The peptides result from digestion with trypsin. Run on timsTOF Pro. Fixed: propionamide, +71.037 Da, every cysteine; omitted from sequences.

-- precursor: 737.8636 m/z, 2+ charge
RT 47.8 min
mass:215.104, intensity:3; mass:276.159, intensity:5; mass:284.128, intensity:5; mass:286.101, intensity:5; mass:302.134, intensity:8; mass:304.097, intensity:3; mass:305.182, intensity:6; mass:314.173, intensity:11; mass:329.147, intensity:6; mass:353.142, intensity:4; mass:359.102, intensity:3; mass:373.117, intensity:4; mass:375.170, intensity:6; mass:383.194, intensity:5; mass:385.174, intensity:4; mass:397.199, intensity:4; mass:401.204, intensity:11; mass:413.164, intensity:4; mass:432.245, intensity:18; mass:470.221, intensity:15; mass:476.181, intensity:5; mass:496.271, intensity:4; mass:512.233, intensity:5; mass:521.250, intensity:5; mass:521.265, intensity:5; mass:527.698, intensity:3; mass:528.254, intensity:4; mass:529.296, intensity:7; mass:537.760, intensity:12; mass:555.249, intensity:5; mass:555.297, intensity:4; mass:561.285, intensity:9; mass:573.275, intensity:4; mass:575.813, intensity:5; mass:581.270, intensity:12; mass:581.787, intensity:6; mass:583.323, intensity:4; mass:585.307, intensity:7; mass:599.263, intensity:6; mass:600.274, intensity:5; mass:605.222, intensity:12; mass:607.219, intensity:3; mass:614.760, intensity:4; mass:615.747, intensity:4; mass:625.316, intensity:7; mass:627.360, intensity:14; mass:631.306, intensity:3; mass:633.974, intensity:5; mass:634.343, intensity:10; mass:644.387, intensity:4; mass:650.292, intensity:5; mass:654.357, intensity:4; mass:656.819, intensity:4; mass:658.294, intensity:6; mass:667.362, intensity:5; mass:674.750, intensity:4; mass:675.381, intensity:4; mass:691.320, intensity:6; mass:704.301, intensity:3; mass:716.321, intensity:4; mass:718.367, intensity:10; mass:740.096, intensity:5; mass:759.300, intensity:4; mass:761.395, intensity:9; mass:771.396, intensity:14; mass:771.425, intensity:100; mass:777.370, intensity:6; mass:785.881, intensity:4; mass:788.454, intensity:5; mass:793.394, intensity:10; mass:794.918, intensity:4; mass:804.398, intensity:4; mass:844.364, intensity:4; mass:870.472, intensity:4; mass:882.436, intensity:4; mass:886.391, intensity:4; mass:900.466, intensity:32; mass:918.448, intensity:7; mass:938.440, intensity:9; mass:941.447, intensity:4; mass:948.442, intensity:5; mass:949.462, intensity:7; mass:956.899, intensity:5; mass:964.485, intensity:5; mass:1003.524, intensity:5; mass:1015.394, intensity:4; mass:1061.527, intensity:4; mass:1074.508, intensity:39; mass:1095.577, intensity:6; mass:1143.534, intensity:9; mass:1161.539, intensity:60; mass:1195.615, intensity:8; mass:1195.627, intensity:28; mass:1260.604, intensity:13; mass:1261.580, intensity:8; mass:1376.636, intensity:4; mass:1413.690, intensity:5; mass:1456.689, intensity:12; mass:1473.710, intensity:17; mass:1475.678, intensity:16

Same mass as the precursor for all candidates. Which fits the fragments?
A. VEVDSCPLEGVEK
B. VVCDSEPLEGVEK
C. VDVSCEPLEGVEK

Option C: VDVSCEPLEGVEK. Matched b and y ions by option: 5 for A, 6 for B and 14 for C.

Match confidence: confident
Annotation: y7 at 771.425, y10 at 1161.539, y9 at 1074.508, y8 at 900.466, y4 at 432.245, y11 at 1260.604, y9^2 at 537.760, y10^2 at 581.270, b4 at 401.204, b3 at 314.173, y5 at 561.285, y10-H2O at 1143.534, int DVS at 302.134, int PLEGVE at 625.316, b4-H2O at 383.194, int DVSC at 476.181, y2 at 276.159, b2 at 215.104, b6 at 704.301, int CE at 304.097